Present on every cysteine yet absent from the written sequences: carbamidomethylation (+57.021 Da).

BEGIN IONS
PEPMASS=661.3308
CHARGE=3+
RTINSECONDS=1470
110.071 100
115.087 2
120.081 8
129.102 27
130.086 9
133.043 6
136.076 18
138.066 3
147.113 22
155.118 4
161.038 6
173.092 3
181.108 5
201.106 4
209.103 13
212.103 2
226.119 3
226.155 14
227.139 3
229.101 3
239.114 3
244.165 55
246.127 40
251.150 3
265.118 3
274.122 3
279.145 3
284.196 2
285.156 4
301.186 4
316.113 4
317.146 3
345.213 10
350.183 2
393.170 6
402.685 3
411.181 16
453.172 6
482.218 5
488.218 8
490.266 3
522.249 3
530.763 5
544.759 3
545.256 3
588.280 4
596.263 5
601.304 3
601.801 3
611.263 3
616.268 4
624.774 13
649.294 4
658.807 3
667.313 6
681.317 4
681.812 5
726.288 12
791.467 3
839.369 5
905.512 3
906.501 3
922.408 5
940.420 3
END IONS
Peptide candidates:
  CIHAEDITHNGIIYTPK [confident]
Calculated monoisotopic mass: 1980.9727 Da
Error: -1.1 ppm
Matched intensity: 81%
Cleavages seen: 14 of 16
Measured neutral mass: 1980.971 Da
Order not shown by the fragments: C1-I2, I13-Y14
Fragment ions:
y1	147.113
y2	244.165
y3	345.213
y7	791.467
y8	905.512
b2	274.122
b3	411.181
b4	482.218
b5	611.263
b6	726.288
b7	839.369
b8	940.420
b10^2+	596.263
b11^2+	624.774
b12^2+	681.317
y1-H2O	129.102
y1-NH3	130.086
y2-H2O	226.155
y2-NH3	227.139
y4-H2O	490.266
b3-H2O	393.170
b8-H2O	922.408
b11-NH3^2+	616.268
a1	133.043
a2	246.127
internal HA-CO	181.108
internal HA	209.103
internal TH	239.114
internal IH	251.150
internal YT	265.118
internal GII	284.196
internal NGI	285.156
internal AED	316.113
internal HAED	453.172
H immonium	110.071
Y immonium	136.076

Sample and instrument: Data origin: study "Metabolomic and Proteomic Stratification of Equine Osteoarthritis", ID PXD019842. The sample derives from Equus caballus. The sample: material: synovial fluid; extract: ProteoMiner depleted. Protease for the digest: trypsin. Instrument: Q Exactive.